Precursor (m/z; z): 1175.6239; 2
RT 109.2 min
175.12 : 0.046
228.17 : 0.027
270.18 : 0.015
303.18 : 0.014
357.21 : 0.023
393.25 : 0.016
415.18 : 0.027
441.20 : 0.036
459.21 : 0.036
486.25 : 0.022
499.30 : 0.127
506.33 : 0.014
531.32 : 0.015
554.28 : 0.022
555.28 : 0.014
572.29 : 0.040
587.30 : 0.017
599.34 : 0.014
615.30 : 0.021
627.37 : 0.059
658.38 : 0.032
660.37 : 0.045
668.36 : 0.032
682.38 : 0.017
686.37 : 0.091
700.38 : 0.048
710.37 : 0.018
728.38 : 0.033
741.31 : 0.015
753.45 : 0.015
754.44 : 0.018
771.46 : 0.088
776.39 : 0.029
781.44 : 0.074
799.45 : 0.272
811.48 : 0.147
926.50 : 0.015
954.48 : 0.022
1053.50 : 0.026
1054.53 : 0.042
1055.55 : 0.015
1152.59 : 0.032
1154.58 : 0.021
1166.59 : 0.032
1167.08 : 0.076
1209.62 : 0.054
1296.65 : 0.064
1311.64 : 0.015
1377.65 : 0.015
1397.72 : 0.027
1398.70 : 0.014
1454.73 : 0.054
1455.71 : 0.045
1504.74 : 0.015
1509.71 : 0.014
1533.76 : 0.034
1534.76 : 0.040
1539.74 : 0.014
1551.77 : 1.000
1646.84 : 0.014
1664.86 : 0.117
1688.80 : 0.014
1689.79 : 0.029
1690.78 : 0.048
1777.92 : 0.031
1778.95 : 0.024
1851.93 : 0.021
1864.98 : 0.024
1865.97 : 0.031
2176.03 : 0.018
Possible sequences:
1. VKEESLLPGTSGPEDALQPVQR (confidence 90%)
Modifications: none
Chemical formula: C101H168N28O36
Cleavages seen: 16 of 21
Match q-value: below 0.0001
Neutral mass: 2349.233 Da
Order not fixed by the main ion series: V1-K2, G9-T10, A16-Q18, P19-V20
Peak identities: 175.12: y1 | 228.17: b2 | 303.18: y2 | 357.21: b3 | 459.21: internal-EESL | 486.25: b4 | 499.30: y4 | 555.28: b5-H2O | 658.38: a6 | 668.36: b6-H2O | 686.37: b6 | 771.46: a7 | 776.39: y15(2+) | 781.44: b7-H2O | 799.45: b7 | 811.48: y7 | 926.50: y8 | 1055.55: y9 | 1152.59: y10 | 1209.62: y11 | 1296.65: y12 | 1454.73: y14 | 1533.76: y15-H2O | 1534.76: y15-NH3 | 1539.74: b15 | 1551.77: y15 | 1646.84: y16-H2O | 1664.86: y16 | 1777.92: y17 | 1851.93: b18 | 1864.98: y18 | 1865.97: y18 isotope

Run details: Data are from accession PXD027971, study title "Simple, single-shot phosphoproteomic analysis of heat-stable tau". Species in the dataset: Macaca mulatta and Rattus norvegicus. The sample: material: dorsolateral prefrontal cortex; time: 25.3 years of age; age group: aged; extract: heat-stable fraction, total lysate (unenriched). Enzyme: trypsin. The measurements were made on Q Exactive.